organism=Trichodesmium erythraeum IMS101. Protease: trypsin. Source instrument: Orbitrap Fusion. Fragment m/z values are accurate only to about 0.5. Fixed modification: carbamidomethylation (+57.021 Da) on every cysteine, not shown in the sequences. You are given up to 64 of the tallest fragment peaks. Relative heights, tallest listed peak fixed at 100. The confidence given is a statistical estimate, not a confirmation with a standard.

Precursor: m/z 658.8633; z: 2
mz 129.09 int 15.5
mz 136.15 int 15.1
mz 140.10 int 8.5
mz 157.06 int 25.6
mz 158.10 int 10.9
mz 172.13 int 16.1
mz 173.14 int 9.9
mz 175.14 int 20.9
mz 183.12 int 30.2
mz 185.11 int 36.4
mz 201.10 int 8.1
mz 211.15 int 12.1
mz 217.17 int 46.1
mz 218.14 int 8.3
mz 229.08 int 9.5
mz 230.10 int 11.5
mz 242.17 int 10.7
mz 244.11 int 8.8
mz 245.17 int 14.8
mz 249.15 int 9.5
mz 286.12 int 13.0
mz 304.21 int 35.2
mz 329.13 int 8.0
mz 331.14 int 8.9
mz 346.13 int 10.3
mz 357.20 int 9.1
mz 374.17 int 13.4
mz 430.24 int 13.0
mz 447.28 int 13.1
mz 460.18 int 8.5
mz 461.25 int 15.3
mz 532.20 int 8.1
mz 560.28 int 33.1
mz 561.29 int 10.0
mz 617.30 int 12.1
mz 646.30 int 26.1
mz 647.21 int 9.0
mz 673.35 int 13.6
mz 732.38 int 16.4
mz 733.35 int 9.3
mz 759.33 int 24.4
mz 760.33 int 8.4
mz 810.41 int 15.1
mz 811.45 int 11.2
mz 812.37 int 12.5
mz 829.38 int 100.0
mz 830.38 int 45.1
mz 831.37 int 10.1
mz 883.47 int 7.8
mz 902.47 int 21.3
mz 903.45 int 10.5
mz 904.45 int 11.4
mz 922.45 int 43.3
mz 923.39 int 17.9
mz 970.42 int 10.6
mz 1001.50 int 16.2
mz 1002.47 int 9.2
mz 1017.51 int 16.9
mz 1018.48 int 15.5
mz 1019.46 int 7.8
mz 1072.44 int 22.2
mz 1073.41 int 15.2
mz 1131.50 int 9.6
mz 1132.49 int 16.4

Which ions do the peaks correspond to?
* 218.14 = y2 +AK
* 346.13 = y3 +Q
* 461.25 = y4 +D
* 646.30 = y6 +GQ
* 759.33 = y7 +I
* 922.45 = y8 +Y
* 1132.49 = y10 +PI
* 185.11 = b2 +AL
* 129.09 = y1-H2O
* 201.10 = y2-NH3
* 329.13 = y3-NH3
* 904.45 = y8-H2O
* 1017.51 = y9-H2O
* 157.06 = a2
* 136.15 = immonium Y
* 647.21 = y6 M+1
* 760.33 = y7 M+1
* 923.39 = y8 M+1

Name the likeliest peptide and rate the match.
1. ALPIYIGQDQAK | 99%

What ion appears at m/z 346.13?
The peak at m/z 346.13 belongs to y3, i.e. the last 3 residues (QAK), charge 1+.

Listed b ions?
b2.

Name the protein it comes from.
BFN domain-containing protein (Tery_2568, Q111Q7), residues 30 to 41.

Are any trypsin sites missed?
The peptide contains none.